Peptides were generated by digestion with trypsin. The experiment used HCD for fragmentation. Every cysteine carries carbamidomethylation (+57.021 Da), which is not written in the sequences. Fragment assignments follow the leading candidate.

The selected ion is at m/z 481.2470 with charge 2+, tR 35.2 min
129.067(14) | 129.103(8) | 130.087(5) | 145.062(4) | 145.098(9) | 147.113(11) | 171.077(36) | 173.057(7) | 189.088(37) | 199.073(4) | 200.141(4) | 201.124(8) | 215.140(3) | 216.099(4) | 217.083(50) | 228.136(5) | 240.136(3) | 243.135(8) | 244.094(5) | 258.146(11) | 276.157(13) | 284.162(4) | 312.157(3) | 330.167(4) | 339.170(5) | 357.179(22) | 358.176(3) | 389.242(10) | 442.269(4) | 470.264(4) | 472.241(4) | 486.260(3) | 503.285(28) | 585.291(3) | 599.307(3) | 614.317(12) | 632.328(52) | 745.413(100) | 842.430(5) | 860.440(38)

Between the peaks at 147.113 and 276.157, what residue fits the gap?
gap=129.044; residue=glutamate (E); residue mass=129.043

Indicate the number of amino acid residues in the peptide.
It has 8 residues.

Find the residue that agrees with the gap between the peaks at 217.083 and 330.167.
For a gap of 113.084, the match is leucine or isoleucine (L/I), with residue mass 113.084.

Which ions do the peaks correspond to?
mz,ion
147.113,y1
276.157,y2
389.242,y3
503.285,y4
632.328,y5
745.413,y6
860.440,y7
217.083,b2
330.167,b3
129.103,y1-H2O
130.087,y1-NH3
258.146,y2-H2O
486.260,y4-NH3
614.317,y5-H2O
842.430,y7-H2O
199.073,b2-H2O
312.157,b3-H2O
189.088,a2
472.241,parent-H2O²⁺
200.141,internal-NL-CO
215.140,internal-LE-CO
216.099,internal-EN-CO
228.136,internal-NL
243.135,internal-LE
244.094,internal-EN
339.170,internal-LEN-H2O
357.179,internal-LEN
470.264,internal-LENL

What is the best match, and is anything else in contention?
TN(deam)LENLEK (prob. 99%)

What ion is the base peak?
For m/z 745.413, the assignment is y6: the last 6 residues (LENLEK), charge 1+.

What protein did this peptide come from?
V-type proton ATPase subunit C 2 (ATP6V1C2, Q8NEY4), residues 147 to 154.